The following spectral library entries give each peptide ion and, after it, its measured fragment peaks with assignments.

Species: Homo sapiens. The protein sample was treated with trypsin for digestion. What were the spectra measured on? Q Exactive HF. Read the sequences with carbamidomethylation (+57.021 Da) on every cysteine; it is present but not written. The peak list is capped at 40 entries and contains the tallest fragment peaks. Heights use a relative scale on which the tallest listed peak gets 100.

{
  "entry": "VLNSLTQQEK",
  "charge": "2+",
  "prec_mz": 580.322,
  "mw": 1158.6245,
  "mass_to_charge": [147.1126, 157.0962, 175.1187, 185.0916, 185.1648, 195.0879, 201.1227, 202.0828, 213.1591, 228.1331, 234.1441, 240.0970, 240.1329, 244.1642, 258.1449, 276.1563, 297.1563, 341.2169, 387.1878, 391.2086, 407.1965, 515.2458, 532.2723, 626.3086, 633.3188, 672.3501, 725.4104, 746.3991, 753.4031, 833.4389, 845.4274, 856.4511, 884.4432, 930.4493, 946.4396, 947.4772, 965.4896, 985.4882, 1013.4836, 1030.5114],
  "I": [40, 6, 12, 6, 100, 14, 7, 6, 32, 5, 6, 5, 11, 7, 24, 18, 10, 32, 6, 6, 6, 5, 5, 6, 48, 7, 13, 12, 46, 26, 31, 24, 18, 15, 5, 58, 5, 17, 14, 7],
  "annotation": ["y1", "", "", "", "a2", "", "internal SL", "internal NS", "b2", "internal LN", "", "", "", "", "y2-H2O", "y2", "", "", "y3-NH3", "", "", "y4-NH3", "y4", "", "y5", "", "", "y6", "", "y7", "", "", "", "y8-NH3", "", "y8", "", "", "", ""]
}
Confidence in the match: 99%

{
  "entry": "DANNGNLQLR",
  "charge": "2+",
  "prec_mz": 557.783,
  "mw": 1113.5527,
  "mass_to_charge": [147.1126, 159.0760, 171.2063, 175.1187, 187.0714, 288.2013, 303.9561, 339.1269, 355.2797, 356.6656, 369.6851, 383.2762, 416.2590, 520.2535, 529.3428, 595.3586, 643.3845, 652.3862, 669.7982, 700.4137, 729.0610, 732.3328, 814.4476, 841.4338, 869.4269, 894.4295, 911.4650, 928.4869, 940.5076, 968.4891, 1010.4918],
  "I": [58, 83, 8, 78, 41, 46, 10, 11, 18, 9, 10, 72, 52, 22, 42, 67, 34, 10, 10, 81, 9, 33, 57, 14, 100, 10, 16, 15, 69, 42, 14],
  "annotation": ["", "a2", "", "y1", "b2", "y2", "", "", "", "", "", "", "y3", "", "y4", "", "y5", "", "", "", "", "", "y7", "", "", "", "y8-NH3", "y8", "", "", ""]
}
Confidence in the match: 99%

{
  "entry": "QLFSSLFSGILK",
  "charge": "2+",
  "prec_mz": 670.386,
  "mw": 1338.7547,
  "mass_to_charge": [147.1126, 173.1278, 175.1186, 196.1444, 197.1285, 201.1235, 207.1128, 211.1447, 214.1547, 224.1389, 225.1244, 227.1754, 228.1355, 235.1073, 239.1142, 240.0980, 242.1490, 258.1422, 260.1964, 353.1819, 371.2074, 372.1922, 389.2192, 430.3026, 517.3346, 642.4273, 664.4020, 743.4745, 777.4863, 856.5552, 864.5233, 931.4495, 949.4791, 950.4617, 951.5504, 969.6386, 1062.5543, 1082.7188, 1098.6211, 1164.6267],
  "I": [25, 6, 22, 70, 79, 6, 20, 7, 100, 51, 7, 6, 7, 8, 8, 8, 36, 7, 35, 19, 9, 33, 17, 26, 47, 8, 61, 19, 33, 30, 41, 8, 19, 7, 72, 9, 10, 9, 91, 6],
  "annotation": ["y1", "internal SL-CO", "", "", "", "internal SL", "internal FS-CO", "", "a2", "b2-H2O", "b2-NH3", "internal IL", "", "internal FS", "", "", "b2", "internal SGI", "y2", "", "b3-H2O", "b3-NH3", "b3", "y4", "y5", "", "y6", "", "y7", "", "y8", "", "b9-H2O", "b9-NH3", "y9", "", "b10-H2O", "", "y10", ""]
}
Confidence in the match: 99%

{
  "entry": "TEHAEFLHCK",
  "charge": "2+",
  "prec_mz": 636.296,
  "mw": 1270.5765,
  "mass_to_charge": [147.1123, 156.0770, 181.1081, 203.1019, 209.1032, 231.0965, 244.1292, 249.0981, 267.1084, 289.1324, 290.1159, 295.1035, 298.0966, 306.1196, 307.1435, 338.1463, 341.1817, 350.1456, 368.1559, 439.1915, 444.2015, 457.2094, 485.2127, 521.2515, 557.2811, 568.2370, 570.3021, 598.3002, 620.3215, 687.3013, 702.3631, 704.3514, 715.3005, 735.3519, 828.3875, 833.3994, 860.4595, 899.4599, 904.4379, 1041.4908],
  "I": [15, 6, 18, 26, 42, 5, 17, 6, 6, 20, 17, 7, 18, 12, 100, 12, 46, 17, 57, 15, 46, 6, 6, 38, 15, 20, 15, 38, 6, 11, 12, 21, 26, 14, 33, 35, 12, 16, 74, 20],
  "annotation": ["y1", "", "internal HA-CO", "a2", "internal HA", "b2", "", "internal EH-H2O", "internal EH", "y2-H2O", "y2-NH3", "", "internal HC", "", "y2", "internal EHA", "", "b3-H2O", "b3", "b4", "y3", "", "internal HAEF", "y8++", "y4", "b5", "", "", "", "", "", "y5", "b6", "", "b7", "y6", "", "", "y7", "y8"]
}
Confidence in the match: 99%